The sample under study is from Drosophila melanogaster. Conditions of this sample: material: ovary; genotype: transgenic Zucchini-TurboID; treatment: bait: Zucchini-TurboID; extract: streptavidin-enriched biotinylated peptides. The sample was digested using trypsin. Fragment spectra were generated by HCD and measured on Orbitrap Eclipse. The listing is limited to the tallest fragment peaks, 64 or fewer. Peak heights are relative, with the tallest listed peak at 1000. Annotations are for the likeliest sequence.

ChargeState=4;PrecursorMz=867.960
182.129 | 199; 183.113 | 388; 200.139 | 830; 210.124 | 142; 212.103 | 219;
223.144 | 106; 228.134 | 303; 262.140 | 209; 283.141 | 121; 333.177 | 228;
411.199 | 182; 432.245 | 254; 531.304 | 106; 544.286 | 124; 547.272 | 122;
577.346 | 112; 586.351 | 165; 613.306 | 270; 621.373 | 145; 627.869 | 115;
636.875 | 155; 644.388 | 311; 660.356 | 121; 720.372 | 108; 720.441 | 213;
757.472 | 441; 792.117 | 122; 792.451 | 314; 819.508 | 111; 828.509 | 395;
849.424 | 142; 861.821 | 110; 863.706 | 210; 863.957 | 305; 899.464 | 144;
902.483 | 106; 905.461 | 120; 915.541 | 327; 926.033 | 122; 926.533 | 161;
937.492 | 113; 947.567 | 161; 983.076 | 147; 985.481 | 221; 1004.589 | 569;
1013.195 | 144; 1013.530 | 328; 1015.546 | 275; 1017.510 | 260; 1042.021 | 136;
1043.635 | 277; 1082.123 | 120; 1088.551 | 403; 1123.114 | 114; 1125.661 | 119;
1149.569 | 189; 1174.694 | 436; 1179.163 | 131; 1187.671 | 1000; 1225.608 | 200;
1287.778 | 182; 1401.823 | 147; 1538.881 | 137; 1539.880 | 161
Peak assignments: 262.140 is y_2 +DK | 333.177 is y_3 +A | 432.245 is y_4 +V | 547.272 is y_5 +D | 660.356 is y_6 +L | 902.483 is y_8 +EI | 1017.510 is y_9 +D | 1088.551 is y_10 +A | 1225.608 is y_11 +H | 613.306 is y_11 2+ | 720.372 is y_13 2+ +LT | 905.461 is y_17 2+ | 985.481 is y_18 2+ +C[Carbamidomethyl] | 1042.021 is y_19 2+ +L | 1149.569 is y_21 2+ +TN | 531.304 is b_4 | 644.388 is b_5 +L | 757.472 is b_6 +I | 828.509 is b_7 +A | 915.541 is b_8 +S | 1043.635 is b_9 +K | 586.351 is b_10 2+ +Q | 636.875 is b_11 2+ +T | 1015.546 is b_18 2+ | 899.464 is b_24 3+ | 1013.195 is b_27 3+ +ILD | 577.346 is b_10-H2O 2+ | 627.869 is b_11-H2O 2+ | 863.706 is precursor-NH3 4+ | 863.957 is precursor-NH3 4+ iso1 | 1013.530 is b_27 3+ iso1
Peptide: RLFNLIASKQTNLC[Carbamidomethyl]LAADLTHADEILDVADK (confidence 0.99)
PTMs: carbamidomethylation on C14
Chemical formula: C151H250N42O49S
Calculated mass: 3467.8083 Da
Intensity explained: 47%
Cleavages seen: 22 of 30
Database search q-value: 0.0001
Source protein: Uridine 5'-monophosphate synthase (r-l, Q01637)
Organism: Drosophila melanogaster
Residues the ladder does not order: R1-N4, L15-D18, L19-T20, D30-K31
Probable second peptide in the scan: QVPNAQLALQHNLGLGGAVVVALYR, 3+, precursor 867.83. Ions: 228.134 is b_2 | 621.373 is y_5 | 720.441 is y_6 | 819.508 is y_7 | 947.567 is y_9 | 1004.589 is y_10 | 1174.694 is y_12 | 1287.778 is y_13 | 1401.823 is y_14 | 1538.881 is y_15